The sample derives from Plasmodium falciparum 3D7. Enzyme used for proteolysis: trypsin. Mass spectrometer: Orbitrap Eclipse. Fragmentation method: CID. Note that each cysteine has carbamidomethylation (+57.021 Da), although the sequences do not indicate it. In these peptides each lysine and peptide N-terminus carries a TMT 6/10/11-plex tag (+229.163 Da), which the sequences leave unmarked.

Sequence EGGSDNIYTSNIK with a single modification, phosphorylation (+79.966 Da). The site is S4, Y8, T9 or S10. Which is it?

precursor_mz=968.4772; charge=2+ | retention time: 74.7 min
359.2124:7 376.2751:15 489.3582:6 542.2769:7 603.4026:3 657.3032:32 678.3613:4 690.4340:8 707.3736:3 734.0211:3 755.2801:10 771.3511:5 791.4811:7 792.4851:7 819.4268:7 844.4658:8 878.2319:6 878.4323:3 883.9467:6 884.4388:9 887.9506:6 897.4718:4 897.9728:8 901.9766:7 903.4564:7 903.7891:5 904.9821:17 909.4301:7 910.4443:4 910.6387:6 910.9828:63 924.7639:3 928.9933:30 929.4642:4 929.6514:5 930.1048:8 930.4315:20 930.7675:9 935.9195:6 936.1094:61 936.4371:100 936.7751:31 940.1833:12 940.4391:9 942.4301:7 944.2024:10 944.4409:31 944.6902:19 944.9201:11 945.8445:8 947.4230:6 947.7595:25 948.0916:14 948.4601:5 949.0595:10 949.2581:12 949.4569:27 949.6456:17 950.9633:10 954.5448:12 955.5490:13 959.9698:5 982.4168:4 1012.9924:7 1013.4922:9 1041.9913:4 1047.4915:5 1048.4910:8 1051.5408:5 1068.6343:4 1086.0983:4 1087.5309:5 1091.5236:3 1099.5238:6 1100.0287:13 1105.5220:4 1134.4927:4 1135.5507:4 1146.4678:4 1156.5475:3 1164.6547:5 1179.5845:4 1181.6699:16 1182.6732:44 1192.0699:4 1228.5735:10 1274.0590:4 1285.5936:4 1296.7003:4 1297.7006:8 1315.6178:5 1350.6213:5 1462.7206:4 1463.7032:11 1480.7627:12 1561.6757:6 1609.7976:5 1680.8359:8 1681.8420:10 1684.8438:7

On the basis of b5 at 755.2801, y6 at 954.5448 and y8 at 1181.6699, the site that fits is S4, not Y8. Supporting ion data: b5 at 755.2801, y6 at 954.5448 and y8 at 1181.6699. Fit: S4, not T9. b5 at 755.2801, y6 at 954.5448 and y8 at 1181.6699 can be explained by S4 but not by S10. Site = S4; peptide = EGGS[Phospho]DNIYTSNIK.

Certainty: 0.99
Explained peaks: 359.21 (b1), 376.28 (y1), 489.36 (y2), 542.28 (b4-H3PO4), 603.40 (y3), 657.30 (b5-H3PO4), 690.43 (y4), 755.28 (b5), 771.35 (b6-H3PO4), 791.48 (y5), 792.49 (y5 M+1), 954.54 (y6), 955.55 (y6 M+1), 959.97 (p-NH3 2+), 1047.49 (b8-H3PO4), 1164.65 (y8-NH3), 1181.67 (y8), 1296.70 (y9), 1463.70 (y10)